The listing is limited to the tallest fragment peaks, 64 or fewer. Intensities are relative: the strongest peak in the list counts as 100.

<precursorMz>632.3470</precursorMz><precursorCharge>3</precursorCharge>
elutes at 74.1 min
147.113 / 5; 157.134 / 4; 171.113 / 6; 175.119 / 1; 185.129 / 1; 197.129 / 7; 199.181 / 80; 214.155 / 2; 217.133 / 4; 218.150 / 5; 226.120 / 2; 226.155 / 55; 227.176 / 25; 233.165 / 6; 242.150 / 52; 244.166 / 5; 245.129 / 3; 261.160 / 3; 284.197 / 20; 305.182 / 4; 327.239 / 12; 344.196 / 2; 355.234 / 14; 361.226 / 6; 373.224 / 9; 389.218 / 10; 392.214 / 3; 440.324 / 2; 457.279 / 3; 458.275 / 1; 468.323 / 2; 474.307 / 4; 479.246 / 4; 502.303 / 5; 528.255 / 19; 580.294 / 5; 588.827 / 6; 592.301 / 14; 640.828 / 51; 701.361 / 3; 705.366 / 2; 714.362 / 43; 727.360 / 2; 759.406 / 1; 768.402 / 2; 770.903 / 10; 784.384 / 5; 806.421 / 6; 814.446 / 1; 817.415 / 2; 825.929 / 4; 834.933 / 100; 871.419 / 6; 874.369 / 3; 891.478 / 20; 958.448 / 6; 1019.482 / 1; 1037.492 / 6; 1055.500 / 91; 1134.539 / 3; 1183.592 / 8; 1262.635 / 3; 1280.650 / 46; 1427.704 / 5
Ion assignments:
mz,ion
147.113,y1
305.182,y3
392.214,y4
479.246,y5
580.294,y6
727.360,y7
784.384,y8
871.419,y9
958.448,y10
1055.500,y11
528.255,y11++
1183.592,y12
592.301,y12++
1280.650,y13
640.828,y13++
1427.704,y14
714.362,y14++
770.903,y15++
806.421,y16++
834.933,y17++
891.478,y18++
227.176,b2
284.197,b3
355.234,b4
468.323,b5
1037.492,y11-H2O
1262.635,y13-H2O
825.929,y17-H2O++
199.181,a2
327.239,a4
440.324,a5
157.134,internal AL-CO
171.113,internal LG
185.129,internal AL
217.133,internal FP-CO
226.155,internal PK
233.165,internal LF-CO
242.150,internal LGA
245.129,internal FP
261.160,internal LF
373.224,internal FPK
389.218,internal GALF
Suggested sequence: ILGALFPKPSSGFTSSTGK
Chance of being right: 0.99
Modifications: none
Formula: C87H139N21O26
Theoretical neutral mass: 1894.0200 Da
Bond coverage: 17 of 18
Protein: Formaldehyde-activating enzyme (fae, A0ABX6EJI5)
Residues: 8-26
Order not shown by the fragments: T17-G18

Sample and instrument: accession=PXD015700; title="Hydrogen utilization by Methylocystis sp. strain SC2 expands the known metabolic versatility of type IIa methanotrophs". The material is from Methylocystis hydrogenophila. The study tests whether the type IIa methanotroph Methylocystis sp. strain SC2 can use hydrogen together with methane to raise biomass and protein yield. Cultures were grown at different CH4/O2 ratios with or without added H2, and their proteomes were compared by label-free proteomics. The protease used was trypsin. Instrument = Q Exactive.